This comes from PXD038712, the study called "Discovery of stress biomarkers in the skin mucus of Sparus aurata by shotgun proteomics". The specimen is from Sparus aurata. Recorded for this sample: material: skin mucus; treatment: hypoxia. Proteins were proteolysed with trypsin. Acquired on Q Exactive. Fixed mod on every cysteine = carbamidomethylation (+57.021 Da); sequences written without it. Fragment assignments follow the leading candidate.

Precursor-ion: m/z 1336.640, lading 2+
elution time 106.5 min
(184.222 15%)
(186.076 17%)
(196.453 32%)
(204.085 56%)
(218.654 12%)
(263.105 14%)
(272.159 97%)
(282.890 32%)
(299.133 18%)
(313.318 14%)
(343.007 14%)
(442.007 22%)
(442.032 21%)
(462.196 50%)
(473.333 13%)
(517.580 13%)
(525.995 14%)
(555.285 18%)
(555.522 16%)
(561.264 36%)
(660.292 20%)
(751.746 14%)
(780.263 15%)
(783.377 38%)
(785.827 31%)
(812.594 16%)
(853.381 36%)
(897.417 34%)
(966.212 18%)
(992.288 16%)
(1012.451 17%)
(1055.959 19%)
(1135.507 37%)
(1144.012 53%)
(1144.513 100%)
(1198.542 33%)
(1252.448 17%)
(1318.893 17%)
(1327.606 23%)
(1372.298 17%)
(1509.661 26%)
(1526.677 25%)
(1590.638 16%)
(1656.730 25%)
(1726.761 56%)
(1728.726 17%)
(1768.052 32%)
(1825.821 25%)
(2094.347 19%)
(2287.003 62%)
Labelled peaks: 272.159 b3; 299.133 int(PSN); 462.196 int(PSNY); 555.285 y5; 561.264 int(PSNYV); 783.377 y7; 897.417 y8; 1012.451 y9; 1135.507 y21-NH3^2; 1144.012 y21^2; 1144.513 y21^2 isotope; 1198.542 y11; 1509.661 y14-NH3; 1526.677 y14; 1726.761 y16; 1825.821 y17; 2287.003 y21
Candidate: TGLIPSNYVAEQAESVDNPMHEAAK picked at isotope +1 (confidence 0.90)
Modified residues: none
Elemental formula: C114H179N31O41S
Theoretical neutral mass: 2670.2595 Da
Bond coverage: 10 of 24
Residues whose order the peaks leave open: T1-L3, P5-Y8, A10-E11, Q12-E14, S15-V16, P19-M20, H21-K25